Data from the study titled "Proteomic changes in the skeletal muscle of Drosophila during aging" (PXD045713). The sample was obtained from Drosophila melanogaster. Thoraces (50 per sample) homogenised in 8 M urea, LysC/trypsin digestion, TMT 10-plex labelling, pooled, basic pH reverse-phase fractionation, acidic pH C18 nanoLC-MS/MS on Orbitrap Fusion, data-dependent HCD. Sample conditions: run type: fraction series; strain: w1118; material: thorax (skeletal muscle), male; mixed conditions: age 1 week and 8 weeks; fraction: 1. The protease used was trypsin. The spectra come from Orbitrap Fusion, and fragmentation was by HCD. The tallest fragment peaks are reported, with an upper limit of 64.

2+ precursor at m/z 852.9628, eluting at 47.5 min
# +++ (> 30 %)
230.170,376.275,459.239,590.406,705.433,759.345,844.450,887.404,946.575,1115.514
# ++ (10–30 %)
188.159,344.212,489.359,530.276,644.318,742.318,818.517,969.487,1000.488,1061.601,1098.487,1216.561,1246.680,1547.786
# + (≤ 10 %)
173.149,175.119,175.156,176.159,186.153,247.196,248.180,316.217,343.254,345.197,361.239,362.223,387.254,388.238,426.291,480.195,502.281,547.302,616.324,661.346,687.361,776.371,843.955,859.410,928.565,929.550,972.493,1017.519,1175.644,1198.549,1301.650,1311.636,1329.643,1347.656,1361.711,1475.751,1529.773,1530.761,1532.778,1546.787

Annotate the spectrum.
y1 = 376.275, y2 = 489.359, y3 = 590.406, y4 = 705.433, y5 = 818.517, y6 = 946.575, y7 = 1061.601, y8 = 1175.644, y9 = 1246.680, y10 = 1361.711, b1 = 344.212, b2 = 459.239, b3 = 530.276, b4 = 644.318, b5 = 759.345, b6 = 887.404, b7 = 1000.488, b8 = 1115.514, b9 = 1216.561, b10 = 1329.643, y6-H2O = 928.565, y6-NH3 = 929.550, b5-NH3 = 742.318, b8-NH3 = 1098.487, b9-H2O = 1198.549, b10-H2O = 1311.636, a1 = 316.217, a3 = 502.281, a4 = 616.324, a6 = 859.410, a7 = 972.493, a10 = 1301.650, p-H2O++ = 843.955, p-NH3++ = 844.450, tag ion = 230.170

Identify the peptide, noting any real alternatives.
(tmt)-NDANDQLDTLK(tmt) (0.99)

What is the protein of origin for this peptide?
MIP14235p (CG34284-RA, F2FB69), residues 64 to 74; the same sequence is also encoded elsewhere (other genes: 1).